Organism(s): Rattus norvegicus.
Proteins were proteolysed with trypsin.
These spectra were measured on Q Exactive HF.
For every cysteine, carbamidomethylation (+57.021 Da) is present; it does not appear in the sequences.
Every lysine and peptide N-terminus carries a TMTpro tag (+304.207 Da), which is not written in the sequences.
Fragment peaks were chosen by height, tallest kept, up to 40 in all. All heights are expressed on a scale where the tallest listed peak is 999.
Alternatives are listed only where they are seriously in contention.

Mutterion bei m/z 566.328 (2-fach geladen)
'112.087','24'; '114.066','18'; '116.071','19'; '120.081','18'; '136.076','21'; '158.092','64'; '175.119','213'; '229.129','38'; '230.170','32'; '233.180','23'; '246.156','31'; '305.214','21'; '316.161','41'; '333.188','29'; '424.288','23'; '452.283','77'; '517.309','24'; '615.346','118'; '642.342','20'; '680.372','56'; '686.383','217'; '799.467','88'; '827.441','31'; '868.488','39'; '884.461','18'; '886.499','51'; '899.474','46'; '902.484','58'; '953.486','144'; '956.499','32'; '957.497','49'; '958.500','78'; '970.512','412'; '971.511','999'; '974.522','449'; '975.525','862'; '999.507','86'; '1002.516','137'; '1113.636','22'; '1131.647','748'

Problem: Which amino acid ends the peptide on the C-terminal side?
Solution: Arginine [R].

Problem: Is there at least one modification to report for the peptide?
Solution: None.

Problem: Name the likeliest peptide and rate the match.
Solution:
1. FYALSAR - firm

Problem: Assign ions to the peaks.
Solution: 175.119 = y1, 246.156 = y2, 333.188 = y3, 517.309 = y5, 680.372 = y6, 452.283 = b1, 615.346 = b2, 686.383 = b3, 799.467 = b4, 886.499 = b5, 158.092 = y1-NH3, 229.129 = y2-NH3, 316.161 = y3-NH3, 868.488 = b5-H2O, 424.288 = a1, 1131.647 = p, 112.087 = immonium R-NH3, 120.081 = immonium F, 136.076 = immonium Y, 305.214 = cleaved tag